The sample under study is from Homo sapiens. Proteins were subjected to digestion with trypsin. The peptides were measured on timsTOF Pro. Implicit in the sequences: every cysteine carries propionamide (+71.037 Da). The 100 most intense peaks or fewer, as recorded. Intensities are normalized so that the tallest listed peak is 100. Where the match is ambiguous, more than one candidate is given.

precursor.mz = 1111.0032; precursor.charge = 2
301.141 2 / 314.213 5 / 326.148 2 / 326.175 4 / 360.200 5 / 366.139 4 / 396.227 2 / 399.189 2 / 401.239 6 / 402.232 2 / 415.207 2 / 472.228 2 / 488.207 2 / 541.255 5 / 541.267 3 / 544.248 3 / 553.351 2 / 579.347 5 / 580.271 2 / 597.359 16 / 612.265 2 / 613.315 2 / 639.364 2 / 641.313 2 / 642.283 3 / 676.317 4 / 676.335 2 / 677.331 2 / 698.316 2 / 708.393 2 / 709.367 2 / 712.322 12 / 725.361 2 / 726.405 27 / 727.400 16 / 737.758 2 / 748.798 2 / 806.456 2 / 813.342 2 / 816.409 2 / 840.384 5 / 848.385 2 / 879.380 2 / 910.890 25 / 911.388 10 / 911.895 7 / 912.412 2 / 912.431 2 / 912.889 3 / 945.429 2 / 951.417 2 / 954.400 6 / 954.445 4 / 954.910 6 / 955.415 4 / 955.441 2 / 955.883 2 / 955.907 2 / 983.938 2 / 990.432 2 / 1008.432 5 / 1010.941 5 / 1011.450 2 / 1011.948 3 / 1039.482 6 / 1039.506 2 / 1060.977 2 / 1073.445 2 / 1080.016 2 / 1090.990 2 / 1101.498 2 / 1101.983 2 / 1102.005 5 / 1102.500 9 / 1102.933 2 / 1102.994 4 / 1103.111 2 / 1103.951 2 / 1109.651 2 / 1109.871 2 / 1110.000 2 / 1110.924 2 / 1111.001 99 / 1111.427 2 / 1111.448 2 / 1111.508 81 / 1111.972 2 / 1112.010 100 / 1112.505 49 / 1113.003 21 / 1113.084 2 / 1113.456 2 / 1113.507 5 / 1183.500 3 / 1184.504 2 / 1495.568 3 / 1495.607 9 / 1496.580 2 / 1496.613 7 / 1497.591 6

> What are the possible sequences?
TVLSPVEPSCEGM(ox)QCAAGQR, 0.99

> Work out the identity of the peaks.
[(360.200, "y3+ +GQR"), (676.317, "y6+ +CAA"), (951.417, "y8+ +M(ox)Q"), (1008.432, "y9+ +G"), (1495.607, "y13+"), (910.890, "y16++ +PVE"), (954.400, "y17++ +S"), (1010.941, "y18++ +L"), (314.213, "b3+ +TVL"), (401.239, "b4+ +S"), (597.359, "b6+ +PV"), (726.405, "b7+ +E"), (579.347, "b6-H2O+"), (708.393, "b7-H2O+"), (1102.005, "prec-H2O++"), (1102.500, "prec-NH3++"), (1111.001, "prec++"), (911.388, "y16++ isotope"), (911.895, "y16++ 2nd isotope"), (954.910, "y17++ isotope"), (955.415, "y17++ 2nd isotope"), (1011.450, "y18++ isotope"), (1011.948, "y18++ 2nd isotope"), (1102.994, "prec-NH3++ isotope"), (1111.508, "prec++ isotope"), (1112.010, "prec++ 2nd isotope"), (1112.505, "prec++ 3rd isotope"), (1496.613, "y13+ isotope")]